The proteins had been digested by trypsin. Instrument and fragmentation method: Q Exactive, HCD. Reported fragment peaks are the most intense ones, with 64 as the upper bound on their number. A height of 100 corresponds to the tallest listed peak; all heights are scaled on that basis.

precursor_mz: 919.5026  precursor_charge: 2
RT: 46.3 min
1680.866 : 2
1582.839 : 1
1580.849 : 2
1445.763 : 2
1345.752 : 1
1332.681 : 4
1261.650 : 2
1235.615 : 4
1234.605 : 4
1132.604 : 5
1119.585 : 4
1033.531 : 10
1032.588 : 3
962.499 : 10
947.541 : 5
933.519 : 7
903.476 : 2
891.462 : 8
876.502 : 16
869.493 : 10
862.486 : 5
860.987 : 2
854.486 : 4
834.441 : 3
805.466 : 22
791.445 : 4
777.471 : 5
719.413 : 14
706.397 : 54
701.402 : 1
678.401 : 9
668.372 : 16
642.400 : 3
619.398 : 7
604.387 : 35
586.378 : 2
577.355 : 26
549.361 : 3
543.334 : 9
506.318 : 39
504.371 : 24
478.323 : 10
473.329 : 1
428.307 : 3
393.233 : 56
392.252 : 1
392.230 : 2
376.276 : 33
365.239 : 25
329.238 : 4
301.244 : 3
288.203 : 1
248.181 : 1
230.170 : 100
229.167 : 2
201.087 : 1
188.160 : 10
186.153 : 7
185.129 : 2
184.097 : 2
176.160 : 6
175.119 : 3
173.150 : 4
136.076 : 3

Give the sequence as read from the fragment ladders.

From precursor m/z 919.5026 and charge 2+, the neutral mass comes to 1836.991 Da.

We read the y series from the C-terminus, starting from water plus a proton (19.018):
y1 376.276: +357.258 = K(+229.16)
y? 604.387: +228.111 = a gap that may be D + L/I, or E + V, or M + P (this step gives no order)
y? 719.413: +115.026 = D
y? 834.441: +115.028 = D
y? 891.462: +57.021 = G
y? 962.499: +71.037 = A
y? 1033.531: +71.032 = A
y? 1132.604: +99.073 = V
y? 1261.650: +129.046 = E
y? 1332.681: +71.031 = A
y? 1445.763: +113.082 = L/I
Step from the last y ion to MH+: 392.23 = Y with the terminal +229.16

b ladder (N-terminus first), start = proton (1.007):
b1 393.233: +392.226 = Y with the terminal +229.16
b2 506.318: +113.085 = L/I
b3 577.355: +71.037 = A
b4 706.397: +129.042 = E
b5 805.466: +99.069 = V
b6 876.502: +71.036 = A
b7 947.541: +71.039 = A
b9 1119.585: +172.044 = a gap that may be D + G (this step gives no order)
b10 1234.605: +115.020 = D
Spacing between the final b ion and MH+ minus water: 585.38 = an open gap

Reading, N- to C-terminus: [+229.1629]-YLAEVAAGDD[228.111]K[+229.1629] (unresolved stretches are given as masses). I and L are not distinguished.

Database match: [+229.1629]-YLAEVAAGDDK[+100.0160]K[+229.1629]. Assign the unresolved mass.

K[+100.0160] weighs 228.111, for the gap of 228.111.
Calculated mass 1836.987 Da; observed 1836.991 Da.

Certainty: 90%
Identified fragments: 136.076: imm(Y), 185.129: internal LA, 201.087: internal AE, 230.170: intact tag, 365.239: a1+, 376.276: y1+, 393.233: b1+, 478.323: a2+, 506.318: b2+, 549.361: a3+, 577.355: b3+, 586.378: y2-H2O+, 604.387: y2+, 678.401: a4+, 701.402: y3-H2O+, 706.397: b4+, 719.413: y3+, 777.471: a5+, 805.466: b5+, 834.441: y4+, 876.502: b6+, 891.462: y5+, 947.541: b7+, 962.499: y6+, 1033.531: y7+, 1119.585: b9+, 1132.604: y8+, 1234.605: b10+, 1235.615: b10+ isotope, 1261.650: y9+, 1332.681: y10+, 1445.763: y11+